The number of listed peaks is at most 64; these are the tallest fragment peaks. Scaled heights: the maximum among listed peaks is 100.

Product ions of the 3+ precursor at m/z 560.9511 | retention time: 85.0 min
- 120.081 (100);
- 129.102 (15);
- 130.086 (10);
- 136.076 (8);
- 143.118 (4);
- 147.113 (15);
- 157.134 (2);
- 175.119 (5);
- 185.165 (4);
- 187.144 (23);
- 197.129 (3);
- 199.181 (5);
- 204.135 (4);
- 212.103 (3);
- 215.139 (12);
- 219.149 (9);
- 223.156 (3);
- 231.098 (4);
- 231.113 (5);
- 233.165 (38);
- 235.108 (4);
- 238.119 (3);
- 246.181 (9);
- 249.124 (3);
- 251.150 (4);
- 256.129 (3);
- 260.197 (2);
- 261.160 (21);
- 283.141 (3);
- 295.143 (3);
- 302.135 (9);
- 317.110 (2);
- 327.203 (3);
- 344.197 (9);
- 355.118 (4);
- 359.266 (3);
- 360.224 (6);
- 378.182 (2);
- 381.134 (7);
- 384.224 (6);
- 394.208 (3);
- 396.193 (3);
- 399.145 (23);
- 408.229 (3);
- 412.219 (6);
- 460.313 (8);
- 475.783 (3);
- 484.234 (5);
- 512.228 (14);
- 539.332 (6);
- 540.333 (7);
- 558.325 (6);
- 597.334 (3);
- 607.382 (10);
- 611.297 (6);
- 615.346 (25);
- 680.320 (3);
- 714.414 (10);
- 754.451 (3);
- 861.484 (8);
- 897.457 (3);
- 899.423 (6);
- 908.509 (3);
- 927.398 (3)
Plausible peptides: {"C(cam)THIVSNDFFTLVK": "99%"}
Monoisotopic mass: 1679.8341 Da
Mass error: -1.6 ppm
Matched intensity: 44%
Backbone bonds with an ion: 9 of 13
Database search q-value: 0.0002
Measured neutral mass: 1679.831 Da
What each peak is: [(120.08, "imm(F)"), (399.15, "b3"), (147.11, "y1"), (129.10, "y1-H2O"), (512.23, "b4"), (130.09, "y1-NH3"), (607.38, "y5"), (246.18, "y2"), (460.31, "y4"), (381.13, "b3-H2O"), (611.30, "b5"), (484.23, "a4"), (927.40, "b8"), (359.27, "y3"), (396.19, "int FFT"), (754.45, "y6"), (680.32, "b6-H2O"), (317.11, "int SND"), (378.18, "int FFT-H2O")]

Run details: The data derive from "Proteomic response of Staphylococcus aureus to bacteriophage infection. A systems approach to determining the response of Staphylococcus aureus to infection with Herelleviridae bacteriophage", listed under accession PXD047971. Biological source: Staphylococcus aureus. Experimental condition: strain: SA191REV (sequence type 239); material: cells; medium: LB. Peptides were generated by digestion with trypsin. The spectra were recorded on Q Exactive HF.